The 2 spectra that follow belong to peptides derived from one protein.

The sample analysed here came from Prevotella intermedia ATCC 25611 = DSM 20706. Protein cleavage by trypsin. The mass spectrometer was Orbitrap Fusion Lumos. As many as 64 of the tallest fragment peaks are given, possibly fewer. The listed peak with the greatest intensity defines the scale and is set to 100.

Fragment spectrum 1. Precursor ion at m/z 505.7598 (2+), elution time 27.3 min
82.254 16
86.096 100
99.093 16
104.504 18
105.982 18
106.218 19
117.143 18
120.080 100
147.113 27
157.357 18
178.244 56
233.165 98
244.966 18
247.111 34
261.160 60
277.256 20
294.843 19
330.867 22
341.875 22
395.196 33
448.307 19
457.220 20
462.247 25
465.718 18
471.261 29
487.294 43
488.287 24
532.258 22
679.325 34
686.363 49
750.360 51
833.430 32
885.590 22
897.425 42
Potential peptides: {"LFAFHTM(ox)K": "confident, 99%"}
Fragment ions:
86.096 Imm-L/I
120.080 Imm-F
147.113 y1
233.165 a2
261.160 b2
395.196 y3
457.220 internal AFHT
532.258 y4
679.325 y5
686.363 y6-CH4SO
750.360 y6
833.430 y7-CH4SO
897.425 y7

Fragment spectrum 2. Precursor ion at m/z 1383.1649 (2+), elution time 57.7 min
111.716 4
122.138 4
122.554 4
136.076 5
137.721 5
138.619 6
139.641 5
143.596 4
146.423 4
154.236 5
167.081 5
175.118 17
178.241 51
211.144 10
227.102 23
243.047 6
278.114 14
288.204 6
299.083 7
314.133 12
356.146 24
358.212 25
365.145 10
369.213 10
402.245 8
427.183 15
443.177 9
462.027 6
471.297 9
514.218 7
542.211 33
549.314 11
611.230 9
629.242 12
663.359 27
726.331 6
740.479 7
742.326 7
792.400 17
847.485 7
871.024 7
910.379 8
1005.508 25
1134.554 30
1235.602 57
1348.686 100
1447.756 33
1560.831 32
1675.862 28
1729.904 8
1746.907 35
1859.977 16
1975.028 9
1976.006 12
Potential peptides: {"YNSPEEADLADLVLTENVENFNLR": "confident, 99%"}
Fragment ions:
136.076 Imm-Y
175.118 y1
227.102 internal PE
278.114 b2
288.204 y2
314.133 internal SPE
356.146 internal PEE
365.145 b3
402.245 y3
427.183 internal PEEA
443.177 internal SPEE
542.211 internal PEEAD
549.314 y4
663.359 y5
792.400 y6
1005.508 y8
1134.554 y9
1235.602 y10
1348.686 y11
1447.756 y12
1560.831 y13
1675.862 y14
1746.907 y15
1859.977 y16
1975.028 y17

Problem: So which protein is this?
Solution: Uncharacterized protein (CUB97_09345, A0A2M8MB78).

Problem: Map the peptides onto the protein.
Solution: YNSPEEADLADLVLTENVENFNLR (108-131), LFAFHTMK (458-465).

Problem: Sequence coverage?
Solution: 32 of the 538 residues, or 6%.